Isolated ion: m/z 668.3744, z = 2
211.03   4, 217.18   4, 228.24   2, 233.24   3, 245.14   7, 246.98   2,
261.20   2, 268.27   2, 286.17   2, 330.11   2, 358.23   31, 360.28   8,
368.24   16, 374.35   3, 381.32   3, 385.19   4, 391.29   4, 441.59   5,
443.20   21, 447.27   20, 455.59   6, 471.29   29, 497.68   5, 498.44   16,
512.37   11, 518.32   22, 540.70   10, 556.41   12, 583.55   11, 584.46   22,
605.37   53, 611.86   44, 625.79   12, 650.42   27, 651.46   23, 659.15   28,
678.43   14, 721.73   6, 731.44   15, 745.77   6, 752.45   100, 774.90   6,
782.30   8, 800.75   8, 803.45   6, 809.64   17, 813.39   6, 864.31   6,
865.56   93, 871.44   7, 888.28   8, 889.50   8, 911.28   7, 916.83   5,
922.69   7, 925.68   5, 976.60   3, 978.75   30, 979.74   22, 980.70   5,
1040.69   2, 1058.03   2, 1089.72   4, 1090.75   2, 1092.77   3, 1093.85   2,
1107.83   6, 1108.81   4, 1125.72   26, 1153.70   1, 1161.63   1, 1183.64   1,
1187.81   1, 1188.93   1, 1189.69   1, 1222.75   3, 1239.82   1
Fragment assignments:
360.28  y4
447.27  y5
518.32  y6
605.37  y7
752.45  y8
865.56  y9
978.75  y10
1125.72  y11
1222.75  y12
611.86  y12^2
358.23  b3
471.29  b4
584.46  b5
731.44  b6
976.60  b9
1161.63  b12
228.24  y2-18
286.17  y3-17
556.41  a5
979.74  y10 M+1
ID: LPFILFSASGGAR
Match confidence: 99%
Modifications: none; Molecular formula: C63H98N16O16; Monoisotopic mass: 1334.7347 Da; Precursor error: -0.3 ppm; Protein: Acetyl-coenzyme A carboxylase carboxyl transferase subunit beta (accD, A6QHN5); Position in protein: 157-169; Observed mass: 1334.734 Da

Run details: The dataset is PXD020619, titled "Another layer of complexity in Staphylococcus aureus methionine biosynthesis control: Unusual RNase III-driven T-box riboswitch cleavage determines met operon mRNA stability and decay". Organism of origin: Staphylococcus aureus subsp. aureus str. Newman. Experimental condition: strain: Newman; material: cells; medium: chemically defined medium without methionine; treatment: methionine addition after methionine deprivation; dose: 10 mM methionine. The digestion used trypsin. Fragment masses are of low resolution, good to about 0.5 m/z.